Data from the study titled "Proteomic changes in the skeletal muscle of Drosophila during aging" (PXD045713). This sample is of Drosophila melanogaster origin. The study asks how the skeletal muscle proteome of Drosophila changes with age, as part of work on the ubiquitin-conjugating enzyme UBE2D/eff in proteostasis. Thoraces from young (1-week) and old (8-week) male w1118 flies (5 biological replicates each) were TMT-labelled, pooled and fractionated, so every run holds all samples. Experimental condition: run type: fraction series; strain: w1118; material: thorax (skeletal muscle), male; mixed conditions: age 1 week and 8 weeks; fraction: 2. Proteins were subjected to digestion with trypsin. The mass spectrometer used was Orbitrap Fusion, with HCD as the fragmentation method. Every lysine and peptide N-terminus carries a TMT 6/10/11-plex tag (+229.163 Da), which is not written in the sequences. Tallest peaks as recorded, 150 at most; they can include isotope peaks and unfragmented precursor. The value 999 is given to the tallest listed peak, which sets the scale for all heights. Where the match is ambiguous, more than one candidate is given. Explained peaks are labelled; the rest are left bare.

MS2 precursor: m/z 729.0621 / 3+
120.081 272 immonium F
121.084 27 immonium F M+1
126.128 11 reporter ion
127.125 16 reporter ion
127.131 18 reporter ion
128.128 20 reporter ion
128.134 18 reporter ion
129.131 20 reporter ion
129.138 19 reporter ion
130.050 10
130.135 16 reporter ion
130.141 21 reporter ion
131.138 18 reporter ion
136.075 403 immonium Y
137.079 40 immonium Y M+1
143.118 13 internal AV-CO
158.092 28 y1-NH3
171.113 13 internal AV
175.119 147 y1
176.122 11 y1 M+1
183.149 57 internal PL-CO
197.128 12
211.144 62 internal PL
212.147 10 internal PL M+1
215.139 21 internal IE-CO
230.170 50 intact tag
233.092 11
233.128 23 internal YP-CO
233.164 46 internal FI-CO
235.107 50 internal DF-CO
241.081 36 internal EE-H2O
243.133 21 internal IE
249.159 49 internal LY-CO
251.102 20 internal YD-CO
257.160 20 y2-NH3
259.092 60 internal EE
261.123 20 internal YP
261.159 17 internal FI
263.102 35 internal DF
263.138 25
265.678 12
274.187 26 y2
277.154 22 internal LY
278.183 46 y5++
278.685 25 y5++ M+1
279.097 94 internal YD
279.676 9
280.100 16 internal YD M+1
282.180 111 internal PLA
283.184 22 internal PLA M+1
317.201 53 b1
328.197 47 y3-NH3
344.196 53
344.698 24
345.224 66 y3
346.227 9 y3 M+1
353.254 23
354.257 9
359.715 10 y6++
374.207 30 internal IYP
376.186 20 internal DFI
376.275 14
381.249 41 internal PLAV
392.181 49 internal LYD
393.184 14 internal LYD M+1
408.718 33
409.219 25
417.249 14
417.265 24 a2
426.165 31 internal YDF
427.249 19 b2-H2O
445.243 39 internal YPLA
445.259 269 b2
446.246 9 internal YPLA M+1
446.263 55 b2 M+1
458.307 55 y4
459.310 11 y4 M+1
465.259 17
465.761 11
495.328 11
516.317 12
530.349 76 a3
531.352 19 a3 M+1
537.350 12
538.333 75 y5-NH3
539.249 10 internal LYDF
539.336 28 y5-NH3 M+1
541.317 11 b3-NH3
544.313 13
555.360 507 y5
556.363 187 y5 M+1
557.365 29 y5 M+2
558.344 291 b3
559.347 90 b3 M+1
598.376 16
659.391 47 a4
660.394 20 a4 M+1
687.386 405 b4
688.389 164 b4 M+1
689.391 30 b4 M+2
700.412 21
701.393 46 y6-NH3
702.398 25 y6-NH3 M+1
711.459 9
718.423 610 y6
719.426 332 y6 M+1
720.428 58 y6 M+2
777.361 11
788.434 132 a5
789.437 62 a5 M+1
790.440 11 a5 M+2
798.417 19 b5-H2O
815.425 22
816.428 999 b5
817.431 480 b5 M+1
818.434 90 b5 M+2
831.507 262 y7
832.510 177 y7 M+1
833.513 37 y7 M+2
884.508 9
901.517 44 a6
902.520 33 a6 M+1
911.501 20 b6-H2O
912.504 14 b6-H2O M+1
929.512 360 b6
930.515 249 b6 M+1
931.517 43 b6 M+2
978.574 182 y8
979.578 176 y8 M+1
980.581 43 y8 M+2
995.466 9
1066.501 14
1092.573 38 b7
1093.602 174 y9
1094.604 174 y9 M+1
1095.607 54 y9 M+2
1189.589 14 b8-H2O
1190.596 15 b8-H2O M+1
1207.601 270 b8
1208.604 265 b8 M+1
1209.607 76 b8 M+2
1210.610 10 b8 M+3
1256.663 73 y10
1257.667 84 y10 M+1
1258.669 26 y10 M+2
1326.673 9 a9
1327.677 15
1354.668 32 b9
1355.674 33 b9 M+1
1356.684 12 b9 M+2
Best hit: SQIEELYDFIYPLAVR
Confidence: very strong, 99%
Chemical formula: C100[13C]4H158N21[15N]O29; Theoretical neutral mass: 2184.1670 Da; Precursor mass error: -1.1 ppm; Backbone bonds with an ion: 15 of 15; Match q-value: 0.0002; From protein: Inositol-1-monophosphatase (cg17026, Q9VUW1); Taxon: Drosophila melanogaster; Observed mass: 2184.164 Da